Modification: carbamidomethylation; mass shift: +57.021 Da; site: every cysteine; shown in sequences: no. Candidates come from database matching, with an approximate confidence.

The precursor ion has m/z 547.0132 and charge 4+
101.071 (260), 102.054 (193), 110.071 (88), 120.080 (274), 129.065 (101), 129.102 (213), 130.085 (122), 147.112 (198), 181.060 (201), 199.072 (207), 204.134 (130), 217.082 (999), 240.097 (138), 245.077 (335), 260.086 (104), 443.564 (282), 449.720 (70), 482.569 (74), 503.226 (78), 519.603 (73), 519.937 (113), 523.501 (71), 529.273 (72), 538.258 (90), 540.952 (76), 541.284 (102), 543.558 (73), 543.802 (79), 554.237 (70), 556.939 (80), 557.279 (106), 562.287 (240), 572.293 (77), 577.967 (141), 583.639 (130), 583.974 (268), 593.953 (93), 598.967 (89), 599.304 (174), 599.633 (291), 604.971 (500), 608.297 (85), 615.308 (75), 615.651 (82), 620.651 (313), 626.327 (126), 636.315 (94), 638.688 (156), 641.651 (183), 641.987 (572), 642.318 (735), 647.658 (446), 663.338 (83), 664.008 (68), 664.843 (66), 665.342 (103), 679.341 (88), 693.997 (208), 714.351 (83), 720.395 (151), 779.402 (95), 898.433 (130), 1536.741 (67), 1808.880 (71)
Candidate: DEQQQLDFRRELEM[Oxidation]FGK
Confidence: confident
Mods: oxidation on M14 | Elemental formula: C93H145N27O32S | Calculated mass: 2184.0270 Da | Precursor error: -1.5 ppm | Explained intensity: 43% | Backbone bonds with an ion: 8 of 16 | Species: Homo sapiens
Fragment annotation:
147.112: y1
204.134: y2
664.843: y10 2+
443.564: y10 3+
519.603: y12 3+
562.287: y13 3+
604.971: y14 3+
647.658: y15 3+
245.077: b2
482.569: b11 3+
129.102: y1-H2O
130.085: y1-NH3
898.433: y14-NH3 2+
217.082: a2
101.071: immonium Q
102.054: immonium E
120.080: immonium F
519.937: y12 3+ isotope
665.342: y10 2+ isotope

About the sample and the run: The sample comes from Homo sapiens. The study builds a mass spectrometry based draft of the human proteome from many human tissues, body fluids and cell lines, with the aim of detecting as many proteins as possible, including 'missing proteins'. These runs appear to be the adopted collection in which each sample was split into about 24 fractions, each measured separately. The digest was prepared with trypsin. Fragmentation type: HCD.